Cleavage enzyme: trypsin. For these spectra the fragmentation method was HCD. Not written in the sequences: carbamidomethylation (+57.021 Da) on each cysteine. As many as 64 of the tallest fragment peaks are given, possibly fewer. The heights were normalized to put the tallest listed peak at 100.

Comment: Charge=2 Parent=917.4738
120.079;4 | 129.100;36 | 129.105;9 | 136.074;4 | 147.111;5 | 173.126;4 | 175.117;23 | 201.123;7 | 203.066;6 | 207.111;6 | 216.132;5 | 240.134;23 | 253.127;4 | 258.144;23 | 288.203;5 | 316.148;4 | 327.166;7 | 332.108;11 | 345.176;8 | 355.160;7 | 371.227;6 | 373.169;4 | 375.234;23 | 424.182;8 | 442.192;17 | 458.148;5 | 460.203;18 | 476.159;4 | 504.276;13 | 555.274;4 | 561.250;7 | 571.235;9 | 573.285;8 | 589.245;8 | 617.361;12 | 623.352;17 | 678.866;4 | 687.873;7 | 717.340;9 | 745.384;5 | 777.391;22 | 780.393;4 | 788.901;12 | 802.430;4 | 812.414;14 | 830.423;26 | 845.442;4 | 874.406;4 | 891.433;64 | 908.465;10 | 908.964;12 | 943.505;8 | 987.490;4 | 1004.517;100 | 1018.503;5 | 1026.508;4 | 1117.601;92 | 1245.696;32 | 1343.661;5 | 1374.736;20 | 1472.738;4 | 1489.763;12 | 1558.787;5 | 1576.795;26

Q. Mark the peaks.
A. 1004.52 is y8; 1117.60 is y9; 891.43 is y7; 1245.70 is y10; 1576.80 is y13; 830.42 is b8; 240.13 is b3-H2O; 258.14 is b3; 375.23 is y3; 175.12 is y1; 777.39 is y6; 1374.74 is y11; 460.20 is b5; 623.35 is y10(2+); 442.19 is b5-H2O; 812.41 is b8-H2O; 504.28 is y4; 908.96 is prec-NH3(2+); 1489.76 is y12; 788.90 is y13(2+); 617.36 is y5; 332.11 is internal-SDE; 908.47 is prec-H2O(2+); 571.24 is b6-H2O; 717.34 is b7; 943.51 is b9; 589.25 is b6; 345.18 is b4; 687.87 is y11(2+); 327.17 is b4-H2O; 561.25 is a6; 201.12 is internal-IS; 355.16 is internal-DEK-H2O; 371.23 is internal-EKL; 203.07 is internal-SD; 745.38 is y12(2+); 288.20 is y2; 1558.79 is y13-H2O; 316.15 is internal-ISD; 678.87 is y11-H2O(2+); 1472.74 is y12-NH3; 373.17 is internal-DEK; 780.39 is y13-NH3(2+); 802.43 is a8; 874.41 is y7-NH3; 987.49 is y8-NH3; 845.44 is y14(2+); 173.13 is internal-IS-CO

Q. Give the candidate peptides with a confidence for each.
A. SGISDEKLLNCLESLR (99%)

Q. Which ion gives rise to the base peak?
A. Assignment for m/z 1004.517: y8, i.e. the last 8 residues (LNCLESLR), charge 1+.

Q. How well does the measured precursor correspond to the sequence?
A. The m/z should be 917.4724 in theory, so the error is +1.5 ppm.

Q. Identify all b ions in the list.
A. b3, b4, b5, b6, b7, b8 and b9.

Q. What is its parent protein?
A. Protein diaphanous homolog 2 (DIAPH2, O60879), residues 172 to 187.